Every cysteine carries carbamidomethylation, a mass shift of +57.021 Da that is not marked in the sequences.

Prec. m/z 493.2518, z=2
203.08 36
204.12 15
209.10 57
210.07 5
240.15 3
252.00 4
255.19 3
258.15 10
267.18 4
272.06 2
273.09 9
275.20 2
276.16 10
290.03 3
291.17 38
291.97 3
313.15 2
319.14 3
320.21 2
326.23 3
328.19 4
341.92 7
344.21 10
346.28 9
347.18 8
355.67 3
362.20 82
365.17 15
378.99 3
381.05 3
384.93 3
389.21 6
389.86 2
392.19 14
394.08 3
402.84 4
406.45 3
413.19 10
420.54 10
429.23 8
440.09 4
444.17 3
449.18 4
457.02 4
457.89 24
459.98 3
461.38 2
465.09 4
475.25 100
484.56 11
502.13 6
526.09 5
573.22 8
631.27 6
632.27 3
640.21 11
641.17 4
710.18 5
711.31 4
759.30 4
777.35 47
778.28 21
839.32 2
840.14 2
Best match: AHHNIHEK 99%
Molecular formula: C42H64N16O12 | Mass error: +0.1 ppm | Intensity explained: 33% | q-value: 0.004 | Precursor neutral mass: 984.489 Da | Peptide ends: one end was not made by the enzyme | Order taken from the database: N4-I5
Annotation: b2 at 209.10, y2-H2O at 258.15, y2 at 276.16, b3-H2O at 328.19, b3 at 346.28, y3 at 413.19, y7++ at 457.89, parent-H2O++ at 484.56, b5 at 573.22, y5 at 640.21, y5 isotope at 641.17, y6-H2O at 759.30, y6 at 777.35, y6 isotope at 778.28, b7 at 839.32

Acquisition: The sample was prepared from Bacillus subtilis subsp. subtilis NCIB 3610 = ATCC 6051 = DSM 10. Protease used: trypsin. Fragmented using HCD. Fragment masses are of low resolution, good to about 0.5 m/z.